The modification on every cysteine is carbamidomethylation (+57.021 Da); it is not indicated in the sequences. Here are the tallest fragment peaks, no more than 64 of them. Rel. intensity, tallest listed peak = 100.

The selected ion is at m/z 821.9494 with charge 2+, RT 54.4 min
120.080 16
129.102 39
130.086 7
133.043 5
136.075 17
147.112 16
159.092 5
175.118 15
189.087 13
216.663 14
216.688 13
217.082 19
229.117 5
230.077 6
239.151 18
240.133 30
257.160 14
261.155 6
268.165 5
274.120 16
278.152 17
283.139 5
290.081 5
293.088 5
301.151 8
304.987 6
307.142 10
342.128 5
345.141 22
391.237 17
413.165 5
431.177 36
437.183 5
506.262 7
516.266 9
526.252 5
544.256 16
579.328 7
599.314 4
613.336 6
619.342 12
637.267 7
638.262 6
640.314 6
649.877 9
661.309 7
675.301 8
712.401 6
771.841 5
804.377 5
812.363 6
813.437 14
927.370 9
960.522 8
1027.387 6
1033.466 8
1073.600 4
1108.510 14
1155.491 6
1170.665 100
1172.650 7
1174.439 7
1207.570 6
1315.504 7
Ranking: {"SEQKPLFTVTLN[+0.9840]HK": "75%", "other": "25%"}
Observed mass: 1641.884 Da
Peak annotations: immonium F = 120.08 | y1-H2O = 129.10 | y1-NH3 = 130.09 | y1 = 147.11 | a2 = 189.09 | b2 = 217.08 | b3 = 345.14 | y5 = 613.34 | y11++ = 649.88 | y6 = 712.40 | y7 = 813.44 | y8 = 960.52 | y9 = 1073.60 | y10 = 1170.67

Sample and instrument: The sample was digested using trypsin. Acquisition: HCD on Q Exactive HF-X.